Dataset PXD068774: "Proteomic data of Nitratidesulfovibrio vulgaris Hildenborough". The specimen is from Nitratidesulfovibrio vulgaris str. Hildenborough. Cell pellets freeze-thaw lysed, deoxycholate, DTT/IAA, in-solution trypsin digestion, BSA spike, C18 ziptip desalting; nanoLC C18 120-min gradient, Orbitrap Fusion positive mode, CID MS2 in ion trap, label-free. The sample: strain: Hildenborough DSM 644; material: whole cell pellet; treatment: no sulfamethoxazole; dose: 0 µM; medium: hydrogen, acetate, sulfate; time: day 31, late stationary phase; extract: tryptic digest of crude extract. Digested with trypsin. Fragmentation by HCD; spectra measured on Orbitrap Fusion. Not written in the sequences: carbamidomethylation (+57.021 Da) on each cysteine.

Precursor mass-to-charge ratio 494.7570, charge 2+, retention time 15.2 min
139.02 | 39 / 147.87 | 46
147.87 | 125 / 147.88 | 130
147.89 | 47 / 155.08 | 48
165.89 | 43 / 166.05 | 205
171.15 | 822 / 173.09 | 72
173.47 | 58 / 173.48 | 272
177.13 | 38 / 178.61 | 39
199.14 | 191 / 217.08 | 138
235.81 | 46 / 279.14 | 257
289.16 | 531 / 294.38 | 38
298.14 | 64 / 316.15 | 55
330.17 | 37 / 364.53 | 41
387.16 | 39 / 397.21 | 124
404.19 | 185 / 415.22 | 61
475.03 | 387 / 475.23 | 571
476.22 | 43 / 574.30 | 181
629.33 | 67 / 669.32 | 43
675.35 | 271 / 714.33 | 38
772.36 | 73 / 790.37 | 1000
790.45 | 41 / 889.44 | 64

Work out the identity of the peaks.
289.16 = y3; 404.19 = y4; 475.23 = y5; 574.30 = y6; 675.35 = y7; 790.37 = y8; 889.44 = y9; 199.14 = b2; 415.22 = b4; 387.16 = y4-NH3; 279.14 = y6-NH3++; 772.36 = y8-H2O; 397.21 = b4-H2O; 171.15 = a2; 217.08 = internal DT; 298.14 = internal VDT-H2O; 316.15 = internal VDT

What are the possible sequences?
VVDTVAN[+0.9840]GGR
Match confidence: high, 99%

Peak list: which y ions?
y3, y4, y5, y6, y7, y8 and y9.

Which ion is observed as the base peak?
m/z 790.37 is identified as y8, representing the last 8 residues (DTVANGGR), charge 1+.

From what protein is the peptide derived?
Small ribosomal subunit protein uS2 (rpsB, Q72DQ5), residues 57 to 66.

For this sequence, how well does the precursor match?
The calculated value is m/z 494.7565, and the resulting error is +0.9 ppm.